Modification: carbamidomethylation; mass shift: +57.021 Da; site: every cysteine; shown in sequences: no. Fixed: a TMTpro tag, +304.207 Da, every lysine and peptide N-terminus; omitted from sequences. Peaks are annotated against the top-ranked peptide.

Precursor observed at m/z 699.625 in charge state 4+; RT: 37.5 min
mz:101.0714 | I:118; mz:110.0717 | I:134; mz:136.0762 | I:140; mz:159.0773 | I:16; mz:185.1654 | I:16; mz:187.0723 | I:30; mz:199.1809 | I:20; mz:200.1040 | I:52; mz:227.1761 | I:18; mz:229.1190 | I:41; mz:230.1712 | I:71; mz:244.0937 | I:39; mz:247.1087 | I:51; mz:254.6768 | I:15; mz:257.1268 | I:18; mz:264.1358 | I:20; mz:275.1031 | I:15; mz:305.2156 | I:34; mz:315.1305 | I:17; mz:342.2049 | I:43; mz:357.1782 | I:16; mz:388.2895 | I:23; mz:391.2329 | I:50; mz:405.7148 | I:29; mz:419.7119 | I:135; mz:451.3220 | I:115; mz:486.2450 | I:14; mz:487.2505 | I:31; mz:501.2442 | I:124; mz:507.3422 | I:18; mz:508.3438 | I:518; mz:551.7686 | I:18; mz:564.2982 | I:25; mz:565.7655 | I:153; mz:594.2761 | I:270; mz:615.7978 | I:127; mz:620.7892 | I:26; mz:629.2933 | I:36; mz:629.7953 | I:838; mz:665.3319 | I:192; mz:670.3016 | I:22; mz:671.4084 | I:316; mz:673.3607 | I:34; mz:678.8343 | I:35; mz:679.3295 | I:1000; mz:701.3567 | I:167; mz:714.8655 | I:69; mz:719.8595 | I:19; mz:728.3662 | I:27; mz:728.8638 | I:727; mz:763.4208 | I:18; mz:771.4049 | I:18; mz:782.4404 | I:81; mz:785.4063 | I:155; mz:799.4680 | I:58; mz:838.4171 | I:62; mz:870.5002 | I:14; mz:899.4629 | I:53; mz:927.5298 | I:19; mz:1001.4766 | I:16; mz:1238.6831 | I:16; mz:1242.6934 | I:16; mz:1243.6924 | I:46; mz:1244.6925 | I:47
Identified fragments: 451.3220 y1 +K | 508.3438 y2 +G | 254.6768 y2^2 | 671.4084 y3 +Y | 799.4680 y4 +Q | 870.5002 y5 +A | 927.5298 y6 +G | 564.2982 b3 +DGS | 701.3567 b4 +H | 838.4171 b5 +H | 419.7119 b5^2 | 1001.4766 b6 +Y | 501.2442 b6^2 | 565.7655 b7^2 +E | 594.2761 b8^2 +G | 629.7953 b9^2 +A | 679.3295 b10^2 +V | 728.8638 b11^2 +V | 486.2450 b11^3 | 785.4063 b12^2 +I | 899.4629 b14^2 +LD | 782.4404 y4-NH3 | 620.7892 b9-H2O^2 | 719.8595 b11-H2O^2 | 673.3607 a4 | 159.0773 int EG-CO | 187.0723 int EG | 199.1809 int IL-CO | 200.1040 int AQ | 227.1761 int IL | 229.1190 int LD | 244.0937 int DAG | 257.1268 int GAQ | 315.1305 int DAGA | 342.2049 int ILD | 357.1782 int EGAV | 101.0714 immonium Q | 110.0717 immonium H | 136.0762 immonium Y | 305.2156 whole tag
Suggested sequence: DGSHHYEGAVVILDAGAQYGK (prob. 99%)
PTMs: only the fixed ones
Formula: C112[13C]14H193N29[15N]4O38
Cleavages seen: 17 of 20
Protein match: GMP synthase [glutamine-hydrolyzing] (Gmps, Q3THK7)
Residues: 19-39
Precursor neutral mass: 2794.471 Da
Order not fixed by the main ion series: D1-S3, L13-D14

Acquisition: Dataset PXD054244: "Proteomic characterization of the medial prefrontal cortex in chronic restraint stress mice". The sample was taken from Mus musculus. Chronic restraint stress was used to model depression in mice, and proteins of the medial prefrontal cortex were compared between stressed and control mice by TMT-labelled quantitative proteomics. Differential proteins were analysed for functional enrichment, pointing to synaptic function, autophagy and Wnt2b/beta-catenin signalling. Medial prefrontal cortex lysed in SDS buffer with protease inhibitors, reduced with DTT, alkylated with iodoacetamide, acetone precipitated, digested, TMT labelled; LC-MS/MS on Orbitrap Fusion Lumos. Conditions of this sample: material: medial prefrontal cortex. Digest: trypsin. The measurements were made on Orbitrap Fusion Lumos.